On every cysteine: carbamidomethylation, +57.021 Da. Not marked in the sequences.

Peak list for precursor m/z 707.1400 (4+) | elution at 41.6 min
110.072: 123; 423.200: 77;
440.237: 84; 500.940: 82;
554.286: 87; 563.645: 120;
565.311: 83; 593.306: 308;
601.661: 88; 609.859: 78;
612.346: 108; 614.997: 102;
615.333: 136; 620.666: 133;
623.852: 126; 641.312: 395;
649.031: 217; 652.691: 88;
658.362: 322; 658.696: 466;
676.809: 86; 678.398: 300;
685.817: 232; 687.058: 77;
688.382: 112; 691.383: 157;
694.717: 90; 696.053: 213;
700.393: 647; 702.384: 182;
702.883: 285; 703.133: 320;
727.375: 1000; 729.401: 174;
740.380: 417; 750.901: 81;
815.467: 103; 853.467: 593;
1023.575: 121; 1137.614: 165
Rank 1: GILRGDDAREAVKHGLNGILVSNHGAR
ID confidence: 0.90
Molecular formula: C119H201N43O37; Calculated monoisotopic mass: 2824.5169 Da; Error: +5.0 ppm; Explained intensity: 69%; Bond coverage: 11 of 26; Protein: 2-Hydroxyacid oxidase 1 (HAO1, Q9UJM8); Species: Homo sapiens; Observed mass: 2824.531 Da; Residues whose order the peaks leave open: G1-D6, A8-K13, H14-L16, H24-R27
Matched peaks: 110.072 immonium H, 440.237 y4+, 554.286 y5+, 563.645 b16+++, 601.661 b17+++, 612.346 b6+, 620.666 b18+++, 641.312 y6+, 658.362 b19+++, 658.696 b19+++ M+1, 691.383 b13++, 696.053 b20+++, 700.393 y20+++, 702.883 prec-NH3++++, 703.133 prec-NH3++++ M+1, 727.375 b7+, 740.380 y7+, 750.901 b14-H2O++, 853.467 y8+, 1023.575 y10+, 1137.614 y11+

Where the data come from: This one is from Homo sapiens. Protease for the digest: trypsin. The experiment used HCD for fragmentation.